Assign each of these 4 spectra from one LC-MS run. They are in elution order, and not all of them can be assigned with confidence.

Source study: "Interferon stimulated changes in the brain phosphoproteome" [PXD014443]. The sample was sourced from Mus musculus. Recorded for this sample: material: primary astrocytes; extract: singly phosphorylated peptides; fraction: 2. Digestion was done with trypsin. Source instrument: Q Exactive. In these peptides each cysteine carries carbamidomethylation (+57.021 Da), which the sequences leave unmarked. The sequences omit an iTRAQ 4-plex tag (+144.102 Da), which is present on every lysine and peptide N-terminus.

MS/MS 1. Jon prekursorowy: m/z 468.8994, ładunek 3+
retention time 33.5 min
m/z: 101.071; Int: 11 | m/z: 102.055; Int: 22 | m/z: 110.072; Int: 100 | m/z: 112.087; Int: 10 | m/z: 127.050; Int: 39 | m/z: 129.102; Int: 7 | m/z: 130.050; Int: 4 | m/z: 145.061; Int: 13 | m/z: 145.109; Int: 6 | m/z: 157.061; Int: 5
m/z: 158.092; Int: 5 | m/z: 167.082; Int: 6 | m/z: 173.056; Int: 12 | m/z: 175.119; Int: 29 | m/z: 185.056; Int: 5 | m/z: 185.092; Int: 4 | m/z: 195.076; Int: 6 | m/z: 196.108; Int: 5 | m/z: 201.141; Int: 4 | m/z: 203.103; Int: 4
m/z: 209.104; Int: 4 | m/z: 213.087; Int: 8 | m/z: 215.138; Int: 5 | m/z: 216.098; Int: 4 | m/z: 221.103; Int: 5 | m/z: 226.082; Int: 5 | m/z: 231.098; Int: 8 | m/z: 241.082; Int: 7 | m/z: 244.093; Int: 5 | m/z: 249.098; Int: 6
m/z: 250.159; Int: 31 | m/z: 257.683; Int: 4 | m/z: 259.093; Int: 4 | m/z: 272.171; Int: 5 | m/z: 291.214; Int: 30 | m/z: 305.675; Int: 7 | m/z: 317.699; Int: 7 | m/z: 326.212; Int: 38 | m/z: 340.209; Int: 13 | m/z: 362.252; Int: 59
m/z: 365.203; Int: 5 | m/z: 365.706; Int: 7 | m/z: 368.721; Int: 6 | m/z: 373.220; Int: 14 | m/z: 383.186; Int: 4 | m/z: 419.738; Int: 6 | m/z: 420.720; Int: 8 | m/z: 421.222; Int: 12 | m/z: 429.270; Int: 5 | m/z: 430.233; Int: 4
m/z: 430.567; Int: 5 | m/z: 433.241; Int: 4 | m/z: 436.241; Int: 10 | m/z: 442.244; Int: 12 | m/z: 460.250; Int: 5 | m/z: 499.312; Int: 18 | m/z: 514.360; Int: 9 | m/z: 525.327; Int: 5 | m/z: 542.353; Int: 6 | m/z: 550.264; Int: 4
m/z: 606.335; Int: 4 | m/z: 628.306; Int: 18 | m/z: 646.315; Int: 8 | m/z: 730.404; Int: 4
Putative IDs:
1. RQLHGES(ph)PTR (0.95)
Formula: C52[13C]3H94N20[15N]O20P
Cleavages seen: 7 of 9
Observed mass: 1403.676 Da
Stretches of unproven order: R1-Q2, P8-T9
Peak assignments:
m/z: 101.071; Int: 11 [Q immonium] | m/z: 102.055; Int: 22 [E immonium] | m/z: 110.072; Int: 100 [H immonium] | m/z: 112.087; Int: 10 [R-NH3 immonium] | m/z: 127.050; Int: 39 [?] | m/z: 129.102; Int: 7 [?] | m/z: 130.050; Int: 4 [?] | m/z: 145.061; Int: 13 [?] | m/z: 145.109; Int: 6 [whole tag] | m/z: 157.061; Int: 5 [?]
m/z: 158.092; Int: 5 [y(1)-NH3] | m/z: 167.082; Int: 6 [?] | m/z: 173.056; Int: 12 [?] | m/z: 175.119; Int: 29 [y(1)] | m/z: 185.056; Int: 5 [?] | m/z: 185.092; Int: 4 [?] | m/z: 195.076; Int: 6 [?] | m/z: 196.108; Int: 5 [?] | m/z: 201.141; Int: 4 [?] | m/z: 203.103; Int: 4 [?]
m/z: 209.104; Int: 4 [?] | m/z: 213.087; Int: 8 [?] | m/z: 215.138; Int: 5 [b(2)²⁺] | m/z: 216.098; Int: 4 [?] | m/z: 221.103; Int: 5 [?] | m/z: 226.082; Int: 5 [?] | m/z: 231.098; Int: 8 [?] | m/z: 241.082; Int: 7 [?] | m/z: 244.093; Int: 5 [?] | m/z: 249.098; Int: 6 [?]
m/z: 250.159; Int: 31 [?] | m/z: 257.683; Int: 4 [?] | m/z: 259.093; Int: 4 [?] | m/z: 272.171; Int: 5 [?] | m/z: 291.214; Int: 30 [?] | m/z: 305.675; Int: 7 [?] | m/z: 317.699; Int: 7 [?] | m/z: 326.212; Int: 38 [?] | m/z: 340.209; Int: 13 [b(4)²⁺] | m/z: 362.252; Int: 59 [?]
m/z: 365.203; Int: 5 [?] | m/z: 365.706; Int: 7 [?] | m/z: 368.721; Int: 6 [b(5)²⁺] | m/z: 373.220; Int: 14 [y(3)] | m/z: 383.186; Int: 4 [y(7)-H3PO4²⁺] | m/z: 419.738; Int: 6 [?] | m/z: 420.720; Int: 8 [?] | m/z: 421.222; Int: 12 [?] | m/z: 429.270; Int: 5 [b(2)] | m/z: 430.233; Int: 4 [?]
m/z: 430.567; Int: 5 [?] | m/z: 433.241; Int: 4 [b(6)²⁺] | m/z: 436.241; Int: 10 [precursor-H3PO4³⁺] | m/z: 442.244; Int: 12 [y(4)-H3PO4] | m/z: 460.250; Int: 5 [?] | m/z: 499.312; Int: 18 [?] | m/z: 514.360; Int: 9 [a(3)] | m/z: 525.327; Int: 5 [b(3)-NH3] | m/z: 542.353; Int: 6 [b(3)] | m/z: 550.264; Int: 4 [?]
m/z: 606.335; Int: 4 [?] | m/z: 628.306; Int: 18 [y(6)-H3PO4] | m/z: 646.315; Int: 8 [?] | m/z: 730.404; Int: 4 [?]

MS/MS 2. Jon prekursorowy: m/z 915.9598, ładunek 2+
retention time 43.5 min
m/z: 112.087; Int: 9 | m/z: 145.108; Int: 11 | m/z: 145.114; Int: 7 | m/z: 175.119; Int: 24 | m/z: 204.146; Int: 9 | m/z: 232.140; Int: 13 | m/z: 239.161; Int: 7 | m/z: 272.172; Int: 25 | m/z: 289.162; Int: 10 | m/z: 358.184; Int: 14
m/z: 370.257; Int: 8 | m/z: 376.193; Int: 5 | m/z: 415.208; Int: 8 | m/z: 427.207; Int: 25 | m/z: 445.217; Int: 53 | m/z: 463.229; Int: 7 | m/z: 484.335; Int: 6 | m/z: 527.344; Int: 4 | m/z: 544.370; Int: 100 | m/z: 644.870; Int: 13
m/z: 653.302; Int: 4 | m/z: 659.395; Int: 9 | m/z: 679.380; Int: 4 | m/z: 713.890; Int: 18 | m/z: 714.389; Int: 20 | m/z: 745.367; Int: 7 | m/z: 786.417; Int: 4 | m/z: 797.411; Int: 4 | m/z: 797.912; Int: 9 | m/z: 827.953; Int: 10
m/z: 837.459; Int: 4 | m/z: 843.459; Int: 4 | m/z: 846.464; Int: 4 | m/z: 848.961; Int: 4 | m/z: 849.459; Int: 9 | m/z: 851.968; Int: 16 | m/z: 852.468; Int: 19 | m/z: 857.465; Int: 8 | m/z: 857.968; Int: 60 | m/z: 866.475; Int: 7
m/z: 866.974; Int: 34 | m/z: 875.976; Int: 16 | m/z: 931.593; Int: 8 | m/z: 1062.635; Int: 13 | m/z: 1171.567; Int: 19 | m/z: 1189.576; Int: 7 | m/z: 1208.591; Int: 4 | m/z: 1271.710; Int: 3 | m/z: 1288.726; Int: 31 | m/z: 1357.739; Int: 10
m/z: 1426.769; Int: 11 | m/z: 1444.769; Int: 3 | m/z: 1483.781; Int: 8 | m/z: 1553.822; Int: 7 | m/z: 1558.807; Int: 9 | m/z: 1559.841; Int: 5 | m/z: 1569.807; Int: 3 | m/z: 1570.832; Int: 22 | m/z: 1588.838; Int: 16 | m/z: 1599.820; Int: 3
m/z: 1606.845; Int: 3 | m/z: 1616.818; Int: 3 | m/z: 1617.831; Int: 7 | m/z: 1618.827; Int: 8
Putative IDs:
1. SGSS(ph)PEMKDKPR (0.99)
Formula: C65[13C]9H128N20[15N]3O26PS
Cleavages seen: 10 of 11
Observed mass: 1829.905 Da
Stretches of unproven order: P5-E6
Peak assignments:
m/z: 112.087; Int: 9 [R-NH3 immonium] | m/z: 145.108; Int: 11 [whole tag] | m/z: 145.114; Int: 7 [?] | m/z: 175.119; Int: 24 [y(1)] | m/z: 204.146; Int: 9 [a(1)] | m/z: 232.140; Int: 13 [b(1)] | m/z: 239.161; Int: 7 [?] | m/z: 272.172; Int: 25 [y(2)] | m/z: 289.162; Int: 10 [b(2)] | m/z: 358.184; Int: 14 [b(3)-H2O]
m/z: 370.257; Int: 8 [int. KP] | m/z: 376.193; Int: 5 [b(3)] | m/z: 415.208; Int: 8 [?] | m/z: 427.207; Int: 25 [?] | m/z: 445.217; Int: 53 [b(4)-H3PO4] | m/z: 463.229; Int: 7 [?] | m/z: 484.335; Int: 6 [?] | m/z: 527.344; Int: 4 [y(3)-NH3] | m/z: 544.370; Int: 100 [y(3)] | m/z: 644.870; Int: 13 [y(8)²⁺]
m/z: 653.302; Int: 4 [?] | m/z: 659.395; Int: 9 [y(4)] | m/z: 679.380; Int: 4 [y(9)-H3PO4²⁺] | m/z: 713.890; Int: 18 [?] | m/z: 714.389; Int: 20 [?] | m/z: 745.367; Int: 7 [int. PEMKD] | m/z: 786.417; Int: 4 [?] | m/z: 797.411; Int: 4 [?] | m/z: 797.912; Int: 9 [?] | m/z: 827.953; Int: 10 [?]
m/z: 837.459; Int: 4 [?] | m/z: 843.459; Int: 4 [?] | m/z: 846.464; Int: 4 [?] | m/z: 848.961; Int: 4 [?] | m/z: 849.459; Int: 9 [?] | m/z: 851.968; Int: 16 [?] | m/z: 852.468; Int: 19 [?] | m/z: 857.465; Int: 8 [?] | m/z: 857.968; Int: 60 [?] | m/z: 866.475; Int: 7 [?]
m/z: 866.974; Int: 34 [precursor-H3PO4²⁺] | m/z: 875.976; Int: 16 [?] | m/z: 931.593; Int: 8 [y(5)] | m/z: 1062.635; Int: 13 [y(6)] | m/z: 1171.567; Int: 19 [?] | m/z: 1189.576; Int: 7 [b(9)-H3PO4] | m/z: 1208.591; Int: 4 [?] | m/z: 1271.710; Int: 3 [y(8)-NH3] | m/z: 1288.726; Int: 31 [y(8)] | m/z: 1357.739; Int: 10 [y(9)-H3PO4]
m/z: 1426.769; Int: 11 [?] | m/z: 1444.769; Int: 3 [y(10)-H3PO4] | m/z: 1483.781; Int: 8 [?] | m/z: 1553.822; Int: 7 [?] | m/z: 1558.807; Int: 9 [b(11)-H3PO4] | m/z: 1559.841; Int: 5 [?] | m/z: 1569.807; Int: 3 [?] | m/z: 1570.832; Int: 22 [?] | m/z: 1588.838; Int: 16 [?] | m/z: 1599.820; Int: 3 [?]
m/z: 1606.845; Int: 3 [?] | m/z: 1616.818; Int: 3 [?] | m/z: 1617.831; Int: 7 [?] | m/z: 1618.827; Int: 8 [?]

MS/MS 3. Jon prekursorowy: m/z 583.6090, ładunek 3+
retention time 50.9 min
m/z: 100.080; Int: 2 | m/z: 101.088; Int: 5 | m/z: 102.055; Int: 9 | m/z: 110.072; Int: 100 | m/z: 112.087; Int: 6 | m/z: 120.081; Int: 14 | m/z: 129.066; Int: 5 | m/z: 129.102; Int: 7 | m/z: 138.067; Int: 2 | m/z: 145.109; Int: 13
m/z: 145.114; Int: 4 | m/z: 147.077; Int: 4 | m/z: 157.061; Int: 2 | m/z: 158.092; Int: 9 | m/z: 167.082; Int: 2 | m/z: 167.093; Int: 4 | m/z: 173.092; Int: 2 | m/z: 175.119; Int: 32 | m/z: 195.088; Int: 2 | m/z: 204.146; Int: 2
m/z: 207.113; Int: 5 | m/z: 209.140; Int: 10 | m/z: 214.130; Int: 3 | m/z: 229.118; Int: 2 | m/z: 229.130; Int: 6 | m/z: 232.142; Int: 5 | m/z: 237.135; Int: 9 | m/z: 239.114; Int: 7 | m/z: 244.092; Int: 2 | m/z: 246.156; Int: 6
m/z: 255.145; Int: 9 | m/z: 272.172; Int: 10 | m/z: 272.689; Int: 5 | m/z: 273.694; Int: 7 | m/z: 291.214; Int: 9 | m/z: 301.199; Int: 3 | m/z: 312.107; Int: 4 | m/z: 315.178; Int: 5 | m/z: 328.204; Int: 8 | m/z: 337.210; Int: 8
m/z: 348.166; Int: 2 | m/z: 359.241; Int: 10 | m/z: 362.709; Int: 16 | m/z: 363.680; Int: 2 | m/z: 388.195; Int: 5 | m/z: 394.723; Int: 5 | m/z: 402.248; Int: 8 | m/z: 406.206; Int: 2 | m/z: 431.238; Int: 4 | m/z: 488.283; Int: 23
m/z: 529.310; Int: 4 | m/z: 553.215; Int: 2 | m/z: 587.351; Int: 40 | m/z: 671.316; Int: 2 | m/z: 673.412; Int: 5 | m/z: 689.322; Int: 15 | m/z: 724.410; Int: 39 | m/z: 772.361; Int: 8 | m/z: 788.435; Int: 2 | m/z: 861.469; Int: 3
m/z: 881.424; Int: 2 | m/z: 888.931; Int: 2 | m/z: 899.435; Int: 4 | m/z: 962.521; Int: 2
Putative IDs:
1. STS(ph)ATDTHHVELAR (0.40)
2. ST(ph)SATDTHHVELAR (0.25)
3. S(ph)TSATDTHHVELAR (0.15)
4. STSAT(ph)DTHHVELAR (0.15)
Observed mass: 1747.805 Da
Peak assignments, assuming the first:
m/z: 100.080; Int: 2 [?] | m/z: 101.088; Int: 5 [?] | m/z: 102.055; Int: 9 [E immonium] | m/z: 110.072; Int: 100 [H immonium] | m/z: 112.087; Int: 6 [R-NH3 immonium] | m/z: 120.081; Int: 14 [?] | m/z: 129.066; Int: 5 [?] | m/z: 129.102; Int: 7 [?] | m/z: 138.067; Int: 2 [?] | m/z: 145.109; Int: 13 [whole tag]
m/z: 145.114; Int: 4 [?] | m/z: 147.077; Int: 4 [?] | m/z: 157.061; Int: 2 [?] | m/z: 158.092; Int: 9 [y(1)-NH3] | m/z: 167.082; Int: 2 [?] | m/z: 167.093; Int: 4 [?] | m/z: 173.092; Int: 2 [int. AT] | m/z: 175.119; Int: 32 [y(1)] | m/z: 195.088; Int: 2 [?] | m/z: 204.146; Int: 2 [a(1)]
m/z: 207.113; Int: 5 [?] | m/z: 209.140; Int: 10 [int. HV-CO] | m/z: 214.130; Int: 3 [?] | m/z: 229.118; Int: 2 [int. VE] | m/z: 229.130; Int: 6 [y(2)-NH3] | m/z: 232.142; Int: 5 [b(1)] | m/z: 237.135; Int: 9 [int. HV] | m/z: 239.114; Int: 7 [int. TH] | m/z: 244.092; Int: 2 [?] | m/z: 246.156; Int: 6 [y(2)]
m/z: 255.145; Int: 9 [?] | m/z: 272.172; Int: 10 [?] | m/z: 272.689; Int: 5 [?] | m/z: 273.694; Int: 7 [?] | m/z: 291.214; Int: 9 [?] | m/z: 301.199; Int: 3 [?] | m/z: 312.107; Int: 4 [?] | m/z: 315.178; Int: 5 [b(2)-H2O] | m/z: 328.204; Int: 8 [?] | m/z: 337.210; Int: 8 [?]
m/z: 348.166; Int: 2 [?] | m/z: 359.241; Int: 10 [y(3)] | m/z: 362.709; Int: 16 [y(6)²⁺] | m/z: 363.680; Int: 2 [?] | m/z: 388.195; Int: 5 [?] | m/z: 394.723; Int: 5 [?] | m/z: 402.248; Int: 8 [?] | m/z: 406.206; Int: 2 [?] | m/z: 431.238; Int: 4 [y(7)²⁺] | m/z: 488.283; Int: 23 [y(4)]
m/z: 529.310; Int: 4 [?] | m/z: 553.215; Int: 2 [b(4)-H2O] | m/z: 587.351; Int: 40 [y(5)] | m/z: 671.316; Int: 2 [?] | m/z: 673.412; Int: 5 [?] | m/z: 689.322; Int: 15 [b(6)-H3PO4] | m/z: 724.410; Int: 39 [y(6)] | m/z: 772.361; Int: 8 [?] | m/z: 788.435; Int: 2 [?] | m/z: 861.469; Int: 3 [y(7)]
m/z: 881.424; Int: 2 [?] | m/z: 888.931; Int: 2 [?] | m/z: 899.435; Int: 4 [?] | m/z: 962.521; Int: 2 [y(8)]

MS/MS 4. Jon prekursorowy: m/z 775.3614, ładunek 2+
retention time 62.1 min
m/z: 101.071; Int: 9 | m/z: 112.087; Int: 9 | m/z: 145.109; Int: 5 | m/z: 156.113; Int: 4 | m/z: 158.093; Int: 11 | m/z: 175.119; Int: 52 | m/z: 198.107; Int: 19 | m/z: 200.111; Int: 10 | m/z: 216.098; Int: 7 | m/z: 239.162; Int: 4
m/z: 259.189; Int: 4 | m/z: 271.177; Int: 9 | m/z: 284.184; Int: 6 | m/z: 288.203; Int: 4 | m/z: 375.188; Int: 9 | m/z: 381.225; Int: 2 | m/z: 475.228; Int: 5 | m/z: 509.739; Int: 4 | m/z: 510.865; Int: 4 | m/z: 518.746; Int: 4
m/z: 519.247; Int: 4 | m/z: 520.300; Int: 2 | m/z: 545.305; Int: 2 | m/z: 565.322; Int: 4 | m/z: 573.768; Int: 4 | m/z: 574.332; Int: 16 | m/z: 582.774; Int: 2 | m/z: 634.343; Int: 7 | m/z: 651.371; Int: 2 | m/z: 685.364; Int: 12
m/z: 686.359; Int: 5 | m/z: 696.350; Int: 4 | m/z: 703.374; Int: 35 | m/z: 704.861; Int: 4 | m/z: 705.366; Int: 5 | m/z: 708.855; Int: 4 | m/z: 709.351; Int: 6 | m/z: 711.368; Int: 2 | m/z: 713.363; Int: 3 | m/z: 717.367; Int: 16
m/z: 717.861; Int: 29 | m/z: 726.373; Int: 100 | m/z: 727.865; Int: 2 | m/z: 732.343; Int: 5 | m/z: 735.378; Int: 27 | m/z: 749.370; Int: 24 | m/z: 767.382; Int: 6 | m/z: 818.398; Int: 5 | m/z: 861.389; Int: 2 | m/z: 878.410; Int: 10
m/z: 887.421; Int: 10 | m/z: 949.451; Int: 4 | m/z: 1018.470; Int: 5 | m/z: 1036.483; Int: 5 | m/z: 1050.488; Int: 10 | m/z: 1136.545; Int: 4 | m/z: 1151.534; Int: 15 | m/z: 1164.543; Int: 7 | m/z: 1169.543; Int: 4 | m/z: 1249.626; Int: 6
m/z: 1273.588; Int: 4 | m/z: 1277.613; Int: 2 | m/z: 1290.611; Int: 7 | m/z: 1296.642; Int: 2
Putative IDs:
1. RTYS(ph)DEASQLR (0.99)
Formula: C58[13C]3H101N19[15N]O25P
Cleavages seen: 6 of 10
Observed mass: 1548.708 Da
Stretches of unproven order: R1-Y3, A7-Q9
Peak assignments:
m/z: 101.071; Int: 9 [Q immonium] | m/z: 112.087; Int: 9 [R-NH3 immonium] | m/z: 145.109; Int: 5 [whole tag] | m/z: 156.113; Int: 4 [?] | m/z: 158.093; Int: 11 [y(1)-NH3] | m/z: 175.119; Int: 52 [y(1)] | m/z: 198.107; Int: 19 [?] | m/z: 200.111; Int: 10 [?] | m/z: 216.098; Int: 7 [int. SQ] | m/z: 239.162; Int: 4 [?]
m/z: 259.189; Int: 4 [?] | m/z: 271.177; Int: 9 [y(2)-NH3] | m/z: 284.184; Int: 6 [?] | m/z: 288.203; Int: 4 [y(2)] | m/z: 375.188; Int: 9 [b(5)-H3PO4²⁺] | m/z: 381.225; Int: 2 [?] | m/z: 475.228; Int: 5 [b(7)-H3PO4²⁺] | m/z: 509.739; Int: 4 [?] | m/z: 510.865; Int: 4 [?] | m/z: 518.746; Int: 4 [b(8)-H3PO4²⁺]
m/z: 519.247; Int: 4 [b(8)-H3PO4²⁺ 13C] | m/z: 520.300; Int: 2 [?] | m/z: 545.305; Int: 2 [?] | m/z: 565.322; Int: 4 [b(3)] | m/z: 573.768; Int: 4 [?] | m/z: 574.332; Int: 16 [y(5)] | m/z: 582.774; Int: 2 [b(9)-H3PO4²⁺] | m/z: 634.343; Int: 7 [b(4)-H3PO4] | m/z: 651.371; Int: 2 [?] | m/z: 685.364; Int: 12 [y(6)-H2O]
m/z: 686.359; Int: 5 [?] | m/z: 696.350; Int: 4 [?] | m/z: 703.374; Int: 35 [y(6)] | m/z: 704.861; Int: 4 [?] | m/z: 705.366; Int: 5 [?] | m/z: 708.855; Int: 4 [?] | m/z: 709.351; Int: 6 [?] | m/z: 711.368; Int: 2 [?] | m/z: 713.363; Int: 3 [?] | m/z: 717.367; Int: 16 [?]
m/z: 717.861; Int: 29 [?] | m/z: 726.373; Int: 100 [precursor-H3PO4²⁺] | m/z: 727.865; Int: 2 [?] | m/z: 732.343; Int: 5 [?] | m/z: 735.378; Int: 27 [?] | m/z: 749.370; Int: 24 [b(5)-H3PO4] | m/z: 767.382; Int: 6 [?] | m/z: 818.398; Int: 5 [y(7)] | m/z: 861.389; Int: 2 [?] | m/z: 878.410; Int: 10 [b(6)-H3PO4]
m/z: 887.421; Int: 10 [y(8)-H3PO4] | m/z: 949.451; Int: 4 [b(7)-H3PO4] | m/z: 1018.470; Int: 5 [?] | m/z: 1036.483; Int: 5 [b(8)-H3PO4] | m/z: 1050.488; Int: 10 [y(9)-H3PO4] | m/z: 1136.545; Int: 4 [?] | m/z: 1151.534; Int: 15 [y(10)-H3PO4] | m/z: 1164.543; Int: 7 [b(9)-H3PO4] | m/z: 1169.543; Int: 4 [?] | m/z: 1249.626; Int: 6 [?]
m/z: 1273.588; Int: 4 [?] | m/z: 1277.613; Int: 2 [?] | m/z: 1290.611; Int: 7 [?] | m/z: 1296.642; Int: 2 [?]